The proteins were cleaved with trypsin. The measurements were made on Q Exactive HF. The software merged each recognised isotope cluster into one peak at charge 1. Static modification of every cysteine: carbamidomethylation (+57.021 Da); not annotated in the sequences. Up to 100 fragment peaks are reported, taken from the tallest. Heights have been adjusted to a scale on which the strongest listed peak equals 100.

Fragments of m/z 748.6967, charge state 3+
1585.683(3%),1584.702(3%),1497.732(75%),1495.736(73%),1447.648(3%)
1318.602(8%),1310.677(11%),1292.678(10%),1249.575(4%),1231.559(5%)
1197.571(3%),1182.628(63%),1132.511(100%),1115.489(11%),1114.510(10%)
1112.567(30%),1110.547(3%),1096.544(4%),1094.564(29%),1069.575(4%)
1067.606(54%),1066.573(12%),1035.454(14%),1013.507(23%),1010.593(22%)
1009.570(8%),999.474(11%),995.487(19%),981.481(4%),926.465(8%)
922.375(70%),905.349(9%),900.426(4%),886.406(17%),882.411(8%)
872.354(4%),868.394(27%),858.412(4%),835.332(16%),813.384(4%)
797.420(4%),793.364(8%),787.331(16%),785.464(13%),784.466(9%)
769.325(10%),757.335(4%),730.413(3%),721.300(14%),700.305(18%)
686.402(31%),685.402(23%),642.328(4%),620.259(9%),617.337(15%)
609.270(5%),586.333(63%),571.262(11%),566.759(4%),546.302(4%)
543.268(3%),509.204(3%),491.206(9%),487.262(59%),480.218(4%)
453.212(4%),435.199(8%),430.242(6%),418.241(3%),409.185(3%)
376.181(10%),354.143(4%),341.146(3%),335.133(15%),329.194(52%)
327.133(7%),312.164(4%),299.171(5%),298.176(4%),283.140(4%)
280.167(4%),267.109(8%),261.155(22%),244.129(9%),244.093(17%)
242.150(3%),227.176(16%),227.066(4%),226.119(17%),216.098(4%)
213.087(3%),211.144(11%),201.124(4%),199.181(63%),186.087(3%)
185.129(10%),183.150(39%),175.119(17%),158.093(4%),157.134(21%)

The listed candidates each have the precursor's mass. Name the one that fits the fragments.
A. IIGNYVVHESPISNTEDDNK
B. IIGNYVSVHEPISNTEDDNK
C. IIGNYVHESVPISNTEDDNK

IIGNYVHESVPISNTEDDNK, labeled C. Matching the b and y ions to the spectrum gives 13 for A, 13 for B and 19 for C.

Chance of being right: 99%
Annotated peaks: a_2 (199.181), b_2 (227.176), y_2-NH3 (244.129), y_2 (261.155), internal PIS-H2O (280.167), internal PIS (298.176), internal GNY (335.133), y_3 (376.181), y_4 (491.206), y_10++ (566.759), y_5 (620.259), y_6 (721.300), b_7 (797.420), y_7 (835.332), y_8-NH3 (905.349), y_8 (922.375), b_8 (926.465), b_9-H2O (995.487), b_9 (1013.507), y_9 (1035.454), b_10-H2O (1094.564), b_10 (1112.567), y_10-H2O (1114.510), y_10-NH3 (1115.489), y_10 (1132.511), y_11 (1231.559), y_12 (1318.602), y_13 (1447.648), y_14 (1584.702)